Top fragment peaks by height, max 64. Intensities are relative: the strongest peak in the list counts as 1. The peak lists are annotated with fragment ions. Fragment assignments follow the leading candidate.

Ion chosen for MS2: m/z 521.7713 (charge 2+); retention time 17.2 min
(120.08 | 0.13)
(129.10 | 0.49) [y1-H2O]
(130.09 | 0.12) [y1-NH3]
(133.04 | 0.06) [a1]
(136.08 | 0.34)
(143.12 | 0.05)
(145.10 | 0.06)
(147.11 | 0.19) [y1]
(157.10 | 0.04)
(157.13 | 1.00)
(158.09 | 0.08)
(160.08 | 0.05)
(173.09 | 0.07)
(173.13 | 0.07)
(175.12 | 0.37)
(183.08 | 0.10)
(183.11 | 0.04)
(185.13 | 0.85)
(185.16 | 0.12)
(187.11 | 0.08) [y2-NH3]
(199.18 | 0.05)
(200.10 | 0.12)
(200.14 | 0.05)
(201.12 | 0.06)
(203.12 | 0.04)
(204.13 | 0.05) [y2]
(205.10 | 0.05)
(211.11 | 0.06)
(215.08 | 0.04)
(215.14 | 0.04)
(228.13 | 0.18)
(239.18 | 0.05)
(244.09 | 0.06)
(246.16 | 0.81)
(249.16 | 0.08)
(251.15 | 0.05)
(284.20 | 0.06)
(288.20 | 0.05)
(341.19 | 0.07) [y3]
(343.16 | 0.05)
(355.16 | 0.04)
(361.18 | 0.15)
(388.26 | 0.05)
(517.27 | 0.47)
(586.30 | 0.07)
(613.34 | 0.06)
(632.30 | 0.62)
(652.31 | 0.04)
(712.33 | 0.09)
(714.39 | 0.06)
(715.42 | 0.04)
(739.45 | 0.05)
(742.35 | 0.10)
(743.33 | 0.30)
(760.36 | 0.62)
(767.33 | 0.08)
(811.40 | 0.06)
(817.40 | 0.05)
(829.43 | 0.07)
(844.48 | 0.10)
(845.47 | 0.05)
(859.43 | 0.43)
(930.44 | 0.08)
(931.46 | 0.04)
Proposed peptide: C(+57.02)DSILIHGK, strong, 90%
Calculated mass: 1041.5277 Da
Explained intensity: 11%
Bond coverage: 3 of 8
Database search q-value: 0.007
Protein's organism: Gallus gallus
Measured neutral mass: 1041.528 Da

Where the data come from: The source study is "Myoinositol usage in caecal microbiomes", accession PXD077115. Source organism: Gallus gallus. Sample conditions: material: enrichment culture cell pellet from caecal digesta; treatment: 13C-labelled myo-inositol, 1 mM; dose: 1 mM; time: 8 hour incubation; medium: anaerobic minimal medium, 39 °C. Digestion protease: trypsin. The instrument was Q Exactive HF, and the fragmentation method was HCD.